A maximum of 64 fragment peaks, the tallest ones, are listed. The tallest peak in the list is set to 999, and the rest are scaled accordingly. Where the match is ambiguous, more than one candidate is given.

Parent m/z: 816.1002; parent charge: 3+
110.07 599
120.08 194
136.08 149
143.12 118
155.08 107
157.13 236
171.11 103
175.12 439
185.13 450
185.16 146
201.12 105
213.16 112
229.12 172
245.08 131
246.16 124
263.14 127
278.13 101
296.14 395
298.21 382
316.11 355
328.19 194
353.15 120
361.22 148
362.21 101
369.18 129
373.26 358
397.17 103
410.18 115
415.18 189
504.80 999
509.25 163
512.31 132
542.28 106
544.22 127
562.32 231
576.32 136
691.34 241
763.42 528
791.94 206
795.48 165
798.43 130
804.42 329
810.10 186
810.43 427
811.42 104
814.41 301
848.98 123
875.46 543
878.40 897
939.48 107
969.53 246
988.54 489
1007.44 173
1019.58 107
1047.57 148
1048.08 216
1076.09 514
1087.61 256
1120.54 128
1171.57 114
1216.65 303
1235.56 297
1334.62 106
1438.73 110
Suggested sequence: TGHGGVNQLGGVFVN(deam)GRPLPDVVR 0.90
Elemental formula: C107H172N34O32 | Theoretical neutral mass: 2445.2877 Da | Share of listed intensity explained: 43% | Protein match: Paired box protein Pax-5 (PAX5, Q02548) | Neutral mass: 2445.279 Da | Order not fixed by the main ion series: T1-H3, N7-L9, G11-V14, G16-R17, P18-D21
Fragment ions:
- 110.07: imm(H)
- 120.08: imm(F)
- 143.12: internal-LG-CO
- 171.11: internal-LG
- 175.12: y1
- 278.13: b3-H2O
- 296.14: b3
- 353.15: b4
- 373.26: y3
- 410.18: b5
- 504.80: y9^2
- 509.25: b6
- 562.32: y10^2
- 763.42: y14^2
- 791.94: y15^2
- 795.48: y7
- 810.10: prec-H2O^3
- 810.43: prec-NH3^3
- 969.53: y18^2
- 1047.57: y20^2
- 1048.08: y20^2+i
- 1076.09: y21^2

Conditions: Species: Homo sapiens. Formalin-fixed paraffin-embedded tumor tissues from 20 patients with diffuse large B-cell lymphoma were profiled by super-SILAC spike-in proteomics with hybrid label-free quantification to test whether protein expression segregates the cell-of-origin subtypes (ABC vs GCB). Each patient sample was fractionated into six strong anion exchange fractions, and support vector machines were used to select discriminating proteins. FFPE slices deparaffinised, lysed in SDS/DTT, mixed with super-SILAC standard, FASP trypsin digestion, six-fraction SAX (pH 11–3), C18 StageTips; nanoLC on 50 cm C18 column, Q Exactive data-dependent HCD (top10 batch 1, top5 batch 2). Conditions of this sample: material: formalin-fixed paraffin-embedded tumor tissue; clinical group: diffuse large B-cell lymphoma; mixed: patient tumor and super-SILAC cell line standard; extract: tryptic peptides, strong anion exchange fractionation. Cleaved with trypsin. The fragmentation method was HCD.